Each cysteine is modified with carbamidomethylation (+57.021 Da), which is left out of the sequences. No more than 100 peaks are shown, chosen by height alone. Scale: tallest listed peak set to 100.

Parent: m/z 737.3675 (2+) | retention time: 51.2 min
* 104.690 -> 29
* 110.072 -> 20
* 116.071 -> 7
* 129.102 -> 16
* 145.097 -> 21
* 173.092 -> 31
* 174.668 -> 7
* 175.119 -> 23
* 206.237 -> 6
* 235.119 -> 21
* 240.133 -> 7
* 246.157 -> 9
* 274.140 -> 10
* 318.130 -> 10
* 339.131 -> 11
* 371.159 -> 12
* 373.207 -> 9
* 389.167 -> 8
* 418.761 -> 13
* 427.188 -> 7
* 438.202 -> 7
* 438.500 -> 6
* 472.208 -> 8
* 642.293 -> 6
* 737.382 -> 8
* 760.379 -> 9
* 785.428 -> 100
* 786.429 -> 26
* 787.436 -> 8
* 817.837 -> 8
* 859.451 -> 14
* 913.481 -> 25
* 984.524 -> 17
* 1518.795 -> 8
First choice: TATDTAQPGSQAVAR (confident, 99%)
Calculated mass: 1472.7219 Da; Precursor mass error: -1.0 ppm; Protein match: Amidase (BB3200, A0A0H3LP53); Species: Bordetella bronchiseptica; Order not shown by the fragments: T1-A2, P8-V13
Fragment assignments: 145.097 is a2, 173.092 is b2, 175.119 is y1, 246.157 is y2, 274.140 is b3, 318.130 is int. TDT, 371.159 is b4-H2O, 389.167 is b4, 472.208 is b5-H2O, 785.428 is y8, 786.429 is y8 13C, 787.436 is y8 13C2, 913.481 is y9, 984.524 is y10

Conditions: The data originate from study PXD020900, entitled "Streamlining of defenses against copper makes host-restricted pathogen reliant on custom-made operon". The sample derives from Bordetella bronchiseptica. The study examines how Bordetella species cope with copper excess. Bacteria grown in Stainer-Scholte medium with or without 2 mM CuSO4 were analysed by shotgun proteomics of soluble and insoluble fractions to find copper-induced proteins. Recorded for this sample: material: cells; medium: Stainer-Scholte medium. Enzyme used for proteolysis: trypsin. Data acquired on Q Exactive.